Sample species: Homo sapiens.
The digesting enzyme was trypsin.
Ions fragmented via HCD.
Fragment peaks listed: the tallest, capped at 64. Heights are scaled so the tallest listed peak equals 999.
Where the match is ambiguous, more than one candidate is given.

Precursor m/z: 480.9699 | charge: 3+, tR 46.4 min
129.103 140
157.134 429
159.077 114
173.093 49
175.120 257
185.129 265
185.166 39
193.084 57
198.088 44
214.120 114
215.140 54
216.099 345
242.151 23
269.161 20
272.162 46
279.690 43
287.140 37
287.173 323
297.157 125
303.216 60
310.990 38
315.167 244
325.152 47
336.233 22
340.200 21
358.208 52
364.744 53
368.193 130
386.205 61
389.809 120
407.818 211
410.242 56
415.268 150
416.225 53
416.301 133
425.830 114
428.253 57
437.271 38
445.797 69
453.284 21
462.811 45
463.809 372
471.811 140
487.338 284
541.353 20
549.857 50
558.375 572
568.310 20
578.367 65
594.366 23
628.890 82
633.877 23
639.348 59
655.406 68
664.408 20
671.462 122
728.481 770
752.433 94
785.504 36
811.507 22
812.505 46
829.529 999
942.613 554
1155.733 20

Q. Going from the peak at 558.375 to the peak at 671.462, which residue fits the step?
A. The peaks are 113.087 apart, matching leucine or isoleucine (L/I) with residue mass 113.084.

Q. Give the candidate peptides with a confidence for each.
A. IATGGVITGLAALKR (99%)

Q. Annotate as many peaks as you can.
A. {"a2": 157.134, "internal-TG": 159.077, "internal-AT": 173.093, "y1": 175.120, "b2": 185.129, "internal-TGG-H2O": 198.088, "internal-GGV": 214.120, "internal-IT": 215.140, "internal-TGG": 216.099, "internal-GLA": 242.151, "internal-ITG": 272.162, "y5²⁺": 279.690, "y2": 303.216, "internal-TGGV": 315.167, "y6²⁺": 336.233, "y7²⁺": 364.744, "y8²⁺": 415.268, "y3": 416.301, "y9²⁺": 471.811, "y4": 487.338, "y5-NH3": 541.353, "y11²⁺": 549.857, "y5": 558.375, "y12²⁺": 578.367, "b7-H2O": 594.366, "y13²⁺": 628.890, "y14-H2O²⁺": 655.406, "y14²⁺": 664.408, "y6": 671.462, "y7": 728.481, "b9-H2O": 752.433, "y8-NH3": 812.505, "y8": 829.529, "y9": 942.613, "y12": 1155.733}

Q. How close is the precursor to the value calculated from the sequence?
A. Theoretical m/z 480.9681; mass error +3.8 ppm.

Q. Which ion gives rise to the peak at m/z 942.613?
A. Assignment for m/z 942.613: y9, i.e. the last 9 residues (ITGLAALKR), charge 1+.